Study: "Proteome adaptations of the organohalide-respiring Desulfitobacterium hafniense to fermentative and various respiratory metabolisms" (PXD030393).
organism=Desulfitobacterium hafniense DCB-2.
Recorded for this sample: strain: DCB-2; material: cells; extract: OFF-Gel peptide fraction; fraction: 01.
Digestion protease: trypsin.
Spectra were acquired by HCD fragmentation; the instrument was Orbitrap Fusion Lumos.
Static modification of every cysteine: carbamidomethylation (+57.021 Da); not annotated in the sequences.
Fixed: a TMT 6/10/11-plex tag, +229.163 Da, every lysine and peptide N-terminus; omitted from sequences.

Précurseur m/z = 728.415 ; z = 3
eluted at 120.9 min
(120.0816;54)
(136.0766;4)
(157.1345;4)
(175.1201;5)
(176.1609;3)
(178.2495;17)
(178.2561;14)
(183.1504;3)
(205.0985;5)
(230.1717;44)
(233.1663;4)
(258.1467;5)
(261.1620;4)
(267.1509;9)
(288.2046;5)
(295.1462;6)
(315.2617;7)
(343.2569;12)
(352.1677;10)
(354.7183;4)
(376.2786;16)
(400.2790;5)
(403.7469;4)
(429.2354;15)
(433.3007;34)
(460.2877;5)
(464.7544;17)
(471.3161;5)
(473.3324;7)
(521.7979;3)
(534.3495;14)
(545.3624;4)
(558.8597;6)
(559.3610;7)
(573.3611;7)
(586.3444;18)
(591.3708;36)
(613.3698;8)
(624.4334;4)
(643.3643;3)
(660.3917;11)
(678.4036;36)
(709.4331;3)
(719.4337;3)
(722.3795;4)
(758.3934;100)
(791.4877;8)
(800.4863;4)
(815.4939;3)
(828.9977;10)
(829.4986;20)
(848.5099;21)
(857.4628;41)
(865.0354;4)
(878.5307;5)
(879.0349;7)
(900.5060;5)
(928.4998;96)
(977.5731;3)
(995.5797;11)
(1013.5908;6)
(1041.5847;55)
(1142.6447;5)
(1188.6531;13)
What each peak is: y1 (376.2786); y2 (433.3007); y3 (534.3495); y4 (591.3708); y5 (678.4036); y6 (791.4877); y7 (848.5099); y8 (995.5797); y9 (1142.6447); b1 (343.2569); b2 (400.2790); b3 (471.3161); b4 (586.3444); b5 (643.3643); b6 (758.3934); b7 (857.4628); b8 (928.4998); b9 (1041.5847); b10 (1188.6531); y4-H2O (573.3611); y5-H2O (660.3917); y8-H2O (977.5731); a1 (315.2617); a8 (900.5060); a9 (1013.5908); FG internal (205.0985); LF-CO internal (233.1663); GLS internal (258.1467); LF internal (261.1620); FF-CO internal (267.1509); FF internal (295.1462); FFG internal (352.1677); imm. F (120.0816); intact tag (230.1717)
Rank 1: IGADGDVALFFGLSGTGK
Est. probability: 0.99
Not ruled out: none in contention
Formula: C94[13C]8H161N21[15N]2O29 | Monoisotopic mass: 2182.2040 Da | Explained intensity: 78% | Bonds covered: 17 of 17 | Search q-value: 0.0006 | From protein: Phosphoenolpyruvate carboxykinase (ATP) (pckA, B8FZX0) | Protein positions: 208-225 | Protein's organism: Desulfitobacterium hafniense | Residues the ladder does not order: none